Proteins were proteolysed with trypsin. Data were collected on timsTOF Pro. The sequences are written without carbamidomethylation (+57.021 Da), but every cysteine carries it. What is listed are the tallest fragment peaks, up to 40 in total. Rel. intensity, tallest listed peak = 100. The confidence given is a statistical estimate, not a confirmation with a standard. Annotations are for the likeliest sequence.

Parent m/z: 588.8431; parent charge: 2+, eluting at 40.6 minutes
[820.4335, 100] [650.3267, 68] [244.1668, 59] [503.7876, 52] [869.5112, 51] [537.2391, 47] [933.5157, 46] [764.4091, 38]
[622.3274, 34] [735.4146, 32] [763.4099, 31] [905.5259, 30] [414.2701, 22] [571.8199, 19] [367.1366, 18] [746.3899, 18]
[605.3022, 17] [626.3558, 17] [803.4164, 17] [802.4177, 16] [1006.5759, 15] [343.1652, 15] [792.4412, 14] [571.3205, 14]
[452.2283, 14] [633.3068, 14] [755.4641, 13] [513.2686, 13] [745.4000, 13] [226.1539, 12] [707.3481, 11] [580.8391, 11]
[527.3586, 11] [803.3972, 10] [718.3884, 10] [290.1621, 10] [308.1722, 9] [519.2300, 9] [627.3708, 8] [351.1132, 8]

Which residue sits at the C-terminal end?
K = lysine.

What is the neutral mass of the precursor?
Evaluating 2 × (m/z − 1.00728) gives 1175.672 Da.

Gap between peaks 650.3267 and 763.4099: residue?
The gap equals 113.0832 and corresponds to leucine or isoleucine (L/I), which has a residue mass of 113.0841.

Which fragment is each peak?
y2-H2O 226.1539, y2 244.1668, b3-H2O 290.1621, b3 308.1722, int(HND) 367.1366, y4 414.2701, y9^2 503.7876, b5-H2O 519.2300, y5 527.3586, b5 537.2391, a6 622.3274, b6-NH3 633.3068, b6 650.3267, a7 735.4146, b7-H2O 745.4000, b7-NH3 746.3899, y7 755.4641, b7 763.4099, a8 792.4412, b8-H2O 802.4177, b8-NH3 803.3972, b8 820.4335, y8 869.5112, a9 905.5259, b9 933.5157, y9 1006.5759

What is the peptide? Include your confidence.
GLHNDILGLPK
Est. probability: 0.99
Alternative assignments: n/a